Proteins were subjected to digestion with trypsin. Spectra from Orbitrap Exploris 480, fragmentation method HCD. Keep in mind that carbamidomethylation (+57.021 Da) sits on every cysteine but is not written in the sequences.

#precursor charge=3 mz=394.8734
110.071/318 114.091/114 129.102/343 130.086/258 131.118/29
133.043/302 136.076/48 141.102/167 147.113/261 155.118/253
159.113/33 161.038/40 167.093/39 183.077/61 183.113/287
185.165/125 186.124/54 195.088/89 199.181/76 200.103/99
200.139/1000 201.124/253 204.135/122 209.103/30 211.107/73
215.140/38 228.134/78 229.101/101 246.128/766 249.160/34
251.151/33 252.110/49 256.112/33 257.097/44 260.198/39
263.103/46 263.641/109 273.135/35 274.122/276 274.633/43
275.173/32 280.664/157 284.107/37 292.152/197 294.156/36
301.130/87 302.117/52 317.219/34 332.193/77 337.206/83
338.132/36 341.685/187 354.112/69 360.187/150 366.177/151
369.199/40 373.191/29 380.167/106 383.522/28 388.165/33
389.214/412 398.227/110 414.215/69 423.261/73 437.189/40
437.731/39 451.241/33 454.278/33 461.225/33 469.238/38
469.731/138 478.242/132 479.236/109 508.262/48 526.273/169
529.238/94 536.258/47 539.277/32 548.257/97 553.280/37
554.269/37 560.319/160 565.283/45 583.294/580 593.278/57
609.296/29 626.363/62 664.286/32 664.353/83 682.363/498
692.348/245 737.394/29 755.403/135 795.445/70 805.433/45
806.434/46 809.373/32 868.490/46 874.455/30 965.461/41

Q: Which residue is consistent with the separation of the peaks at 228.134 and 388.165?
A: It works out to 160.031, which fits cysteine (C) with carbamidomethylation (residue mass 160.031).

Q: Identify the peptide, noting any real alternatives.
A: NICLVGHGGAGK (firm, 99%)

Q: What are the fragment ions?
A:
110.071 Imm-H
129.102 y1-H2O
130.086 y1-NH3
133.043 Imm-C(cam)
147.113 y1
167.093 GH-CO internal
186.124 y2-H2O
195.088 GH internal
200.139 a2
204.135 y2
211.107 b2-NH3
228.134 b2
246.128 IC-CO internal
252.110 GHG internal
263.641 y6^2
274.122 IC internal
275.173 y3
292.152 y7^2
294.156 VGH internal
332.193 y4
341.685 y8^2
373.191 CLV internal
388.165 b3
389.214 y5
398.227 y9^2
469.731 y10-NH3^2
478.242 y10^2
526.273 y6
583.294 y7
682.363 y8
795.445 y9
Likely also present: AQIIETAHAVK, 3+, precursor 394.23. Ions: b2 200.103, y3 317.219, y4 454.278, y6 626.363, y7 755.403, y8 868.490